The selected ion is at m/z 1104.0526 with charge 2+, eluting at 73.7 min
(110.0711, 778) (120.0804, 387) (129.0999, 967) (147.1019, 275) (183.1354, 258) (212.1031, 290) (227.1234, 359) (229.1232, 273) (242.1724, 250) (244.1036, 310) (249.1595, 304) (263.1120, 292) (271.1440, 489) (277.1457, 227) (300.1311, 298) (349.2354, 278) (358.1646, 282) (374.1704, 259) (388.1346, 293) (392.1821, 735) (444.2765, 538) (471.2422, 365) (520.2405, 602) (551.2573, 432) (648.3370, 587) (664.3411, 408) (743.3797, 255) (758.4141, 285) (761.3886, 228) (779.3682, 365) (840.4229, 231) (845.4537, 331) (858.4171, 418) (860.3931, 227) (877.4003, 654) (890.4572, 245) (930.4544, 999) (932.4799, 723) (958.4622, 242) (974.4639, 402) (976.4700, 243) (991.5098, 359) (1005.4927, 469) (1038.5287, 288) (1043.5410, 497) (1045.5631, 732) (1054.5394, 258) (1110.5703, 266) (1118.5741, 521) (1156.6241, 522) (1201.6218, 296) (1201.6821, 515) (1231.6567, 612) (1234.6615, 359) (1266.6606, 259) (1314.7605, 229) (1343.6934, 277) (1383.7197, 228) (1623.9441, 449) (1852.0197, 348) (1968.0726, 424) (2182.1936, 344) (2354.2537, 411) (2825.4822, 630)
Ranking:
* IYDLENEVLIDELKPEFAG - 0.90
Calculated mass: 2206.1045 Da
Precursor mass error: -6.3 ppm
Explained intensity: 24%
Cleavages seen: 8 of 18
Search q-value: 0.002
Measured neutral mass: 2206.091 Da
Peptide ends: one end was not made by the enzyme
Residues the ladder does not order: I1-D3, L4-E7, E12-L13, P15-G19
Marked peaks: 392.1821 b3+ | 877.4003 b7+ | 1231.6567 y11+ | 520.2405 y5+ | 648.3370 y6+ | 1118.5741 y10+ | 1005.4927 y9+ | 120.0804 imm F | 471.2422 internal LIDE | 249.1595 a2+ | 374.1704 b3-H2O+ | 890.4572 y8+ | 976.4700 b8+ | 958.4622 b8-H2O+

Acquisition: Protein cleavage by trypsin.